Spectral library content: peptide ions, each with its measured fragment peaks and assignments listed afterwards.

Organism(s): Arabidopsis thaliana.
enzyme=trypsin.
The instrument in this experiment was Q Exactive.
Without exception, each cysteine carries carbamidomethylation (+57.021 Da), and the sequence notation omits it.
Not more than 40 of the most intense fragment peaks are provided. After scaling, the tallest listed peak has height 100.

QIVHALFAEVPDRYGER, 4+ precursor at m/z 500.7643
340.675 17 y5^2+
426.716 9
446.718 60 y7^2+
461.256 20 b4-17
496.250 46 y8^2+
504.298 3
512.778 5
524.249 7 y4
532.289 31 b5-17
551.771 16 y9-18^2+
553.944 15 y14^3+
560.768 36 y9^2+
569.293 5
581.569 5
585.299 10
596.292 72 y10^2+
621.369 7
640.365 8
645.375 30 b6-17
661.692 9
669.825 100 y11^2+
726.366 33 y12^2+
755.375 6
761.886 30 y13^2+
778.348 8 y6-17
792.440 14 b7-17
875.399 26 y7-17
992.519 9 b9-17
Confidence in the match: 0.99